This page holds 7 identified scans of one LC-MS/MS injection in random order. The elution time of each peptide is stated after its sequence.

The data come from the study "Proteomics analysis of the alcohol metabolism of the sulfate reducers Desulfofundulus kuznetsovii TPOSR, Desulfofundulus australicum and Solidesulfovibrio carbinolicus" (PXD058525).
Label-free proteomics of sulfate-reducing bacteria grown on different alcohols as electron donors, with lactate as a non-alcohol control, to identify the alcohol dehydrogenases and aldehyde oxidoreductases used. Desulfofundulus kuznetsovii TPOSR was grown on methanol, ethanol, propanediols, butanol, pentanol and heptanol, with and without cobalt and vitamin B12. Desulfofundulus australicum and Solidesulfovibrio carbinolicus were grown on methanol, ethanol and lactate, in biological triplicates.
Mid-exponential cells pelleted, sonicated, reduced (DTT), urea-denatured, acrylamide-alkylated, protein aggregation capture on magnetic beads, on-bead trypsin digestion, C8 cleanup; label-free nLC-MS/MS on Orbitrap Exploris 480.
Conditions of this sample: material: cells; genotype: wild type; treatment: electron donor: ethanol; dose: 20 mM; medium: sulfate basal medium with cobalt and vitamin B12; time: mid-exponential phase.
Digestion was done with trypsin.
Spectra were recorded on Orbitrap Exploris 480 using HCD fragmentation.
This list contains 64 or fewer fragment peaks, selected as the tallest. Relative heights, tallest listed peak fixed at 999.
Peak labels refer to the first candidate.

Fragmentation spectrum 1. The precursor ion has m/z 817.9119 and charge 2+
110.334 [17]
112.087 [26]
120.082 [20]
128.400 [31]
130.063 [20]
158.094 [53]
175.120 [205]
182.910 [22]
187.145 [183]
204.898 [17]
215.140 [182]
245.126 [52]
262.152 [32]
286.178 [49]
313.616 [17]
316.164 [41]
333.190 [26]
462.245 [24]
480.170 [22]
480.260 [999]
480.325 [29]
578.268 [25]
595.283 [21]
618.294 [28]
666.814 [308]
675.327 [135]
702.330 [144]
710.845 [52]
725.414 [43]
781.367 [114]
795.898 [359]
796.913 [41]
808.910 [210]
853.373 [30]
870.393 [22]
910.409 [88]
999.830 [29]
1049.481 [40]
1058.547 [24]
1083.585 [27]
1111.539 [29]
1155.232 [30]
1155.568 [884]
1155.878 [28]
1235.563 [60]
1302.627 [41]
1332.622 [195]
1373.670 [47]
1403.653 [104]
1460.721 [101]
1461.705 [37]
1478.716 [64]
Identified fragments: R-NH3 immonium at 112.087; F immonium at 120.082; y1-NH3 at 158.094; y1 at 175.120; a2 at 187.145; b2 at 215.140; y2-NH3 at 245.126; y2 at 262.152; b3 at 286.178; y3-NH3 at 316.164; y3 at 333.190; y4-H2O at 462.245; y4 at 480.260; y5 at 595.283; y10-NH3++ at 666.814; y10++ at 675.327; y11-NH3++ at 702.330; y11++ at 710.845; b6 at 725.414; y6 at 781.367; precursor-H2O++ at 808.910; int PWREWD at 870.393; y7 at 910.409; y8-NH3 at 1049.481; b9 at 1155.568; y9-NH3 at 1235.563; b10 at 1302.627; y10-NH3 at 1332.622; b11 at 1373.670; y11-NH3 at 1403.653
Candidate: TIAPWREWDFASR
Match confidence: 0.99
RT (min): 32.5

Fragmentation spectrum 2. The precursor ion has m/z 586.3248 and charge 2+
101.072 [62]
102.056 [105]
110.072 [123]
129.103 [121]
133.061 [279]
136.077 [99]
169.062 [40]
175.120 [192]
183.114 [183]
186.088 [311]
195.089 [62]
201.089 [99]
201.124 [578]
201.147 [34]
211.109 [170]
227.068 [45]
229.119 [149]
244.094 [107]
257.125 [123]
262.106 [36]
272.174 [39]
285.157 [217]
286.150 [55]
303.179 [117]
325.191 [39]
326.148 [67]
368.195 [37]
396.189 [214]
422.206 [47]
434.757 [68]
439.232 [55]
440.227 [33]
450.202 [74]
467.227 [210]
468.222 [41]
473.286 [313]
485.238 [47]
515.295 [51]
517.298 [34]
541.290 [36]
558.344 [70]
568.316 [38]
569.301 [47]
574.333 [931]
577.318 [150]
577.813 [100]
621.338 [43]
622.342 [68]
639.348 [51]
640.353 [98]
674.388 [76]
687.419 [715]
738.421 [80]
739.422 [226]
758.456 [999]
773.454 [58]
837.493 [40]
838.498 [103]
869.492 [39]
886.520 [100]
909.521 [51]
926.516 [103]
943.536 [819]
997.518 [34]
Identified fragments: Q immonium at 101.072; a1 at 102.056; y1 at 175.120; int GQ at 186.088; a2 at 201.124; b2-H2O at 211.109; b2 at 229.119; int GQA at 257.125; int VGQ at 285.157; y2-NH3 at 286.150; y2 at 303.179; b4-H2O at 396.189; y8-H2O++ at 434.757; b5-H2O at 467.227; y4 at 473.286; b5 at 485.238; y5 at 574.333; precursor-H2O++ at 577.318; precursor-NH3++ at 577.813; y6 at 687.419; y7 at 758.456; y8-NH3 at 869.492; y8 at 886.520; y9-NH3 at 926.516; y9 at 943.536
Candidate: EVGQAITGIQR
Match confidence: 0.90
Likely interfering peptide: TSHITVVVAEN (2+), giving y1 at 133.061; y2 at 262.106; b3 at 326.148; b4 at 439.232; b6 at 639.348; b7 at 738.421; b8 at 837.493
RT (min): 16.8

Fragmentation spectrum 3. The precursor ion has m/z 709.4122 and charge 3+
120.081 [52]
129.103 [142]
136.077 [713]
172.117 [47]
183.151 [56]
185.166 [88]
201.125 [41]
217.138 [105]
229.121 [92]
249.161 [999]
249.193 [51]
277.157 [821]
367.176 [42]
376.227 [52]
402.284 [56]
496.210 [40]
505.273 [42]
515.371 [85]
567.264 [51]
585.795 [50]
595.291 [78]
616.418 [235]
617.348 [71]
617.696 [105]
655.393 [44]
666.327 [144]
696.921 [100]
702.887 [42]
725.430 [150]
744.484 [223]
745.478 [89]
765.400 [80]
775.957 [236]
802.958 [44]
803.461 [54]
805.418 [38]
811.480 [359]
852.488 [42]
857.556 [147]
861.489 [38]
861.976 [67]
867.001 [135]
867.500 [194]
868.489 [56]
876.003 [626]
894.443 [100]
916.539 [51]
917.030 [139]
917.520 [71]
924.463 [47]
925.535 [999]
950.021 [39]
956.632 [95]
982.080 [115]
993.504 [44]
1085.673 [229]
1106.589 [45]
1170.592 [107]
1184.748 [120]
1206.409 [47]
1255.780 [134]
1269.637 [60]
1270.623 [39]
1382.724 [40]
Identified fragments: y1-H2O at 129.103; Y immonium at 136.077; int VE-CO at 201.125; int VE at 229.121; a2 at 249.161; b2 at 277.157; int ATGH at 367.176; b3 at 376.227; y3 at 402.284; b4 at 505.273; y4 at 515.371; b11++ at 585.795; y5 at 616.418; y12++ at 696.921; y13++ at 725.430; y6 at 744.484; y14++ at 775.957; y15-NH3++ at 802.958; y15-NH3++ isotope at 803.461; y15++ at 811.480; y7 at 857.556; y16-H2O++ at 867.001; y16-NH3++ at 867.500; y16++ at 876.003; y17-H2O++ at 916.539; y17-NH3++ at 917.030; b9-H2O at 924.463; y17++ at 925.535; y8 at 956.632; y18++ at 982.080; y9 at 1085.673; b11 at 1170.592; y10 at 1184.748; y11 at 1255.780; b12 at 1269.637; b13 at 1382.724
Candidate: YLVEATGHAVEVLQTLVRK
Match confidence: 0.99
RT (min): 34.8

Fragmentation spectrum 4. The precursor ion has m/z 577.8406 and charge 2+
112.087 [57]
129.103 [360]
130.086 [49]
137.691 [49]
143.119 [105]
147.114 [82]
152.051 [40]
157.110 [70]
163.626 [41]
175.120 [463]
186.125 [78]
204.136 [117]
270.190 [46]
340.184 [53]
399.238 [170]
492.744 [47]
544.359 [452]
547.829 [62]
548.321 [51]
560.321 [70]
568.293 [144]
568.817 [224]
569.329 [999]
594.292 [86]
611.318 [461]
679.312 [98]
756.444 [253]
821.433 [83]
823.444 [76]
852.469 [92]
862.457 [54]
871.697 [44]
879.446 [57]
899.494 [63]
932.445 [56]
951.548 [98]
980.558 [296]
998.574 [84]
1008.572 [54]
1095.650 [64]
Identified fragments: R-NH3 immonium at 112.087; y1-H2O at 157.110; y1 at 175.120; int GK at 186.125; b3 at 399.238; y5 at 544.359; precursor-NH3++ at 569.329; b5-NH3 at 594.292; b5 at 611.318; y7 at 756.444; b8 at 852.469; b9 at 980.558; y9 at 998.574
Candidate: RLEPDIAGKR
Match confidence: 0.99
RT (min): 8.7

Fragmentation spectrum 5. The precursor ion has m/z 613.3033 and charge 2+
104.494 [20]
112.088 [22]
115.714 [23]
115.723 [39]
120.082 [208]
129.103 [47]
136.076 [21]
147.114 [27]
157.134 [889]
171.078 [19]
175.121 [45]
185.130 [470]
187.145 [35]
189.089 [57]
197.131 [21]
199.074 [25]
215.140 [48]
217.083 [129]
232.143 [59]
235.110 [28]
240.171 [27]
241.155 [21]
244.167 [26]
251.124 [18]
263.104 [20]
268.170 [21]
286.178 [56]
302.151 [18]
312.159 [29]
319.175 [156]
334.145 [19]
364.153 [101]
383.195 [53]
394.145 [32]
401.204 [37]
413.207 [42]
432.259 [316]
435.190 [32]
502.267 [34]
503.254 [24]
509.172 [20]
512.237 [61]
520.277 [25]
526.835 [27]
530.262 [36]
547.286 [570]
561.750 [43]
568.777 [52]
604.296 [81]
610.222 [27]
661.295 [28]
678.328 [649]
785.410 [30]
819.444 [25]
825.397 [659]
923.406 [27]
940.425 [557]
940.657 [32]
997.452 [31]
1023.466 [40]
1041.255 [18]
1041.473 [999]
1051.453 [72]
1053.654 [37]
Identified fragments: R-NH3 immonium at 112.088; F immonium at 120.082; a2 at 157.134; y1 at 175.121; b2 at 185.130; int LT-CO at 187.145; int TD-CO at 189.089; int LT-H2O at 197.131; int TD-H2O at 199.074; int LT at 215.140; int TD at 217.083; y2 at 232.143; int DF-CO at 235.110; int DF at 263.104; b3-H2O at 268.170; b3 at 286.178; y3-NH3 at 302.151; y3 at 319.175; int TDF at 364.153; b4-H2O at 383.195; int DFM at 394.145; b4 at 401.204; y7++ at 413.207; y4 at 432.259; int DFMD at 509.172; y9-H2O++ at 512.237; b5-H2O at 530.262; y5 at 547.286; y10-H2O++ at 568.777; precursor-H2O++ at 604.296; y6 at 678.328; y7 at 825.397; y8-NH3 at 923.406; y8 at 940.425; y9-H2O at 1023.466; y9 at 1041.473
Candidate: ALTDFMDISGR
Match confidence: 0.99
RT (min): 33.1

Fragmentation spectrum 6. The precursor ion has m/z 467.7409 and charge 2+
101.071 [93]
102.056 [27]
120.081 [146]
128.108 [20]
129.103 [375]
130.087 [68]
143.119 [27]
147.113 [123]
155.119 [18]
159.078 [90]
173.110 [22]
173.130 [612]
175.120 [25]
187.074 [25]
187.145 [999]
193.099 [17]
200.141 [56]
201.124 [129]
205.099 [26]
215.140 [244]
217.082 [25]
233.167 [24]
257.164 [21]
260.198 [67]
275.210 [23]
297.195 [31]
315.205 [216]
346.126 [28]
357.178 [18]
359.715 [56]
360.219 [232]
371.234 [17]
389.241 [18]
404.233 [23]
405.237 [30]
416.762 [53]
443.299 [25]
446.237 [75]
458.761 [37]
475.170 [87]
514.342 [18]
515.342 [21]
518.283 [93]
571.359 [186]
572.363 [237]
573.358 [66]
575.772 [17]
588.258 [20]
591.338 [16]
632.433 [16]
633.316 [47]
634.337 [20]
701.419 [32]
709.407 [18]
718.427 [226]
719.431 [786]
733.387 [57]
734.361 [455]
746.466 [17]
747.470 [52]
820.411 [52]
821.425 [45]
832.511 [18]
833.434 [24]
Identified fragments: E immonium at 102.056; y1-H2O at 129.103; y1-NH3 at 130.087; y1 at 147.113; a2 at 173.130; b2 at 201.124; y2 at 260.198; int TDE at 346.126; y3-H2O at 371.234; y3 at 389.241; int TDEE at 475.170; y4 at 518.283; y5 at 633.316; y6 at 734.361; y7 at 833.434
Candidate: TVTDEELK
Match confidence: 0.99
Likely interfering peptide: TLFGAKPAK (2+), giving b2 at 215.140; y3 at 315.205; y4 at 443.299; y6 at 571.359; y7 at 718.427
RT (min): 10.4

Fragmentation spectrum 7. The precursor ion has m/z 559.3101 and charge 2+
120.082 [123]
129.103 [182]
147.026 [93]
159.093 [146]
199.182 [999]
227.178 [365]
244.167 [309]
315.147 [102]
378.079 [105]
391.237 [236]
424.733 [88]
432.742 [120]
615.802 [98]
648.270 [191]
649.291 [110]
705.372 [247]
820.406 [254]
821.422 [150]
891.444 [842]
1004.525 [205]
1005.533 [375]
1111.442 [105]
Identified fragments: F immonium at 120.082; y1-H2O at 129.103; W immonium at 159.093; a2 at 199.182; b2 at 227.178; y2 at 244.167; int WQ at 315.147; y3 at 391.237; y5 at 705.372; y6 at 820.406; y7 at 891.444; y8 at 1004.525
Candidate: ILADWQFPK
Match confidence: 0.99
RT (min): 31.8